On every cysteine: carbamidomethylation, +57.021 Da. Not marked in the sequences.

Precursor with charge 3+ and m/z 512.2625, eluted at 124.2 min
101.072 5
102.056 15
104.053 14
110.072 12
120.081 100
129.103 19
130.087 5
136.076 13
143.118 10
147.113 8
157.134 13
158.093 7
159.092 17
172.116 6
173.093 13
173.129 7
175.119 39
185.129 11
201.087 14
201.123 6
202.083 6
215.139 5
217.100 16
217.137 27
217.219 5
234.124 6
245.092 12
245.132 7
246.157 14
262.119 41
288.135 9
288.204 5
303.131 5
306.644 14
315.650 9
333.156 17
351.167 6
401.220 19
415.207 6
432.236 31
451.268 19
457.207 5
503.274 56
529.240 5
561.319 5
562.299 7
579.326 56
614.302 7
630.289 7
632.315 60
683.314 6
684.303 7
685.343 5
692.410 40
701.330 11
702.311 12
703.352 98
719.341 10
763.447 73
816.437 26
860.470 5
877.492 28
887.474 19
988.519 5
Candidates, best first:
  MLSNTTAIAEAWAR, 0.99
Modified residues: none
Formula: C66H107N19O21S
Calculated monoisotopic mass: 1533.7610 Da
Matched intensity: 49%
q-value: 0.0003
Neutral mass: 1533.766 Da
Cleavage: one end was not made by the enzyme
Residues the ladder does not order: M1-L2, S3-T5
Interpreted peaks:
m/z 175.12: y1
m/z 246.16: y2
m/z 432.24: y3
m/z 503.27: y4
m/z 632.32: y5
m/z 703.35: y6
m/z 816.44: y7
m/z 887.47: y8
m/z 988.52: y9
m/z 245.13: b2
m/z 719.34: b7
m/z 158.09: y1-NH3
m/z 415.21: y3-NH3
m/z 614.30: y5-H2O
m/z 685.34: y6-H2O
m/z 529.24: b5-H2O
m/z 630.29: b6-H2O
m/z 701.33: b7-H2O
m/z 702.31: b7-NH3
m/z 217.14: a2
m/z 157.13: internal AI-CO
m/z 173.09: internal TA
m/z 173.13: internal LS-CO
m/z 185.13: internal AI
m/z 201.09: internal AE
m/z 201.12: internal LS
m/z 202.08: internal SN
m/z 303.13: internal SNT
m/z 102.06: Imm-E
m/z 104.05: Imm-M
m/z 159.09: Imm-W

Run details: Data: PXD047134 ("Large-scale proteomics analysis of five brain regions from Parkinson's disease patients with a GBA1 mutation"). The material is from Homo sapiens. Recorded for this sample: material: brain tissue; clinical group: idiopathic Parkinson's disease. Digestion was done with trypsin. The instrument in this experiment was Q Exactive HF; ions were fragmented by HCD.